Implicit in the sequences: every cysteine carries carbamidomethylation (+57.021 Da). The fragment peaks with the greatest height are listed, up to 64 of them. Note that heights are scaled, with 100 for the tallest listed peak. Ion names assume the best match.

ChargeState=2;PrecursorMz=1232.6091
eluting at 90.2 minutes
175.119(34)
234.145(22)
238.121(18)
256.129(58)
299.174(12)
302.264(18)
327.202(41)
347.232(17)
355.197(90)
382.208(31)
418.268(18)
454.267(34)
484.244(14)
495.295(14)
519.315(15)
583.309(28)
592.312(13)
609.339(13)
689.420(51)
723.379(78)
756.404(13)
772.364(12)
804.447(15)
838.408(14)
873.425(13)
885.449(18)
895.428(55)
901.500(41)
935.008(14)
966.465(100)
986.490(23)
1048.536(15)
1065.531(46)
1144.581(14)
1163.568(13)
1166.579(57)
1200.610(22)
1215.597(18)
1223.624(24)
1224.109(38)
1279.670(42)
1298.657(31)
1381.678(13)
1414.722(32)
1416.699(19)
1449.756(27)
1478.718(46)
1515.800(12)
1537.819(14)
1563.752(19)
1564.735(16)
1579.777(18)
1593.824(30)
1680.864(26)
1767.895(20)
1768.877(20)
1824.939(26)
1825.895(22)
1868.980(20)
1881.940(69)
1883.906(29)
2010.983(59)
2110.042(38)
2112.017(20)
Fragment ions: 966.465 [y9] | 355.197 [b4] | 723.379 [y6] | 1881.940 [y20] | 2010.983 [y21] | 256.129 [b3] | 1166.579 [y11] | 895.428 [y8] | 1065.531 [y10] | 1279.670 [y12] | 327.202 [a4] | 1224.109 [precursor-NH3^2] | 2110.042 [y22] | 454.267 [b5] | 175.119 [y1] | 1298.657 [b15] | 1593.824 [y16] | 583.309 [b6] | 1449.756 [y14] | 1680.864 [y17] | 1223.624 [precursor-H2O^2] | 1767.895 [y18] | 238.121 [b3-H2O] | 838.408 [y7]
Match: PSAVVEGGSSGSGLLTVAGDGSYQLR, probability 90%
Modified residues: none
Formula: C104H170N30O39
Error: -8.3 ppm
Cleavages seen: 16 of 25

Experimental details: Proteolysis: trypsin. Data were collected with HCD fragmentation on Q Exactive HF-X.